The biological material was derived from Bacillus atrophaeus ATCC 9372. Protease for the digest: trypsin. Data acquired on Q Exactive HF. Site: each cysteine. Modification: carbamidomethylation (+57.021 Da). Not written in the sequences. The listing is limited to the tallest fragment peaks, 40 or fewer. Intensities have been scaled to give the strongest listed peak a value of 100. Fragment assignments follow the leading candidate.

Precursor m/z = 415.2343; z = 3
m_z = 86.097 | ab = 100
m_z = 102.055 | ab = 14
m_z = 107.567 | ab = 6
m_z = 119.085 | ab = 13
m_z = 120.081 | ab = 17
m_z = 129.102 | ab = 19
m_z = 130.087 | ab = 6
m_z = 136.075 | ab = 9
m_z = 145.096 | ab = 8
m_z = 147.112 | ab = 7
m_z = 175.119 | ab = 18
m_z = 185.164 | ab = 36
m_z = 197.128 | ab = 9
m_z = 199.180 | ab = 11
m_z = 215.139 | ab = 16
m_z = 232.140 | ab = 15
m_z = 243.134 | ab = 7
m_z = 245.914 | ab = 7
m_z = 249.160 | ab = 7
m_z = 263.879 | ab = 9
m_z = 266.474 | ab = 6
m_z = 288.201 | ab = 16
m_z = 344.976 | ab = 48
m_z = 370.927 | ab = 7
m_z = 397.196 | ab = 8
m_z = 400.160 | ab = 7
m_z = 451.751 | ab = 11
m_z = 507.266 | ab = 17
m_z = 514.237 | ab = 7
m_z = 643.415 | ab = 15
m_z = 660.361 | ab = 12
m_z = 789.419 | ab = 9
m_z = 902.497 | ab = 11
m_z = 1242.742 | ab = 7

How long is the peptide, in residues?
10 residues.

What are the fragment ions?
175.119 -> y1 +R, 288.201 -> y2 +L, 660.361 -> y5 +DKE, 789.419 -> y6 +E, 902.497 -> y7 +L, 451.751 -> y7^2, 507.266 -> y8-H2O^2, 185.164 -> a2, 215.139 -> int(LE-CO), 243.134 -> int(LE), 86.097 -> imm L/I, 102.055 -> imm E

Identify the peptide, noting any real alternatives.
VLELEDKELR
Reliability: 99%
Alternative assignments: n/a

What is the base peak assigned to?
The ion imm L/I gives the peak at m/z 86.097; it corresponds to the immonium ion of leucine or isoleucine.

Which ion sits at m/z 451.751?
m/z 451.751 is assigned as y7^2, that is, the last 7 residues (LEDKELR), charge 2+.

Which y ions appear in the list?
y1, y2, y5, y6 and y7.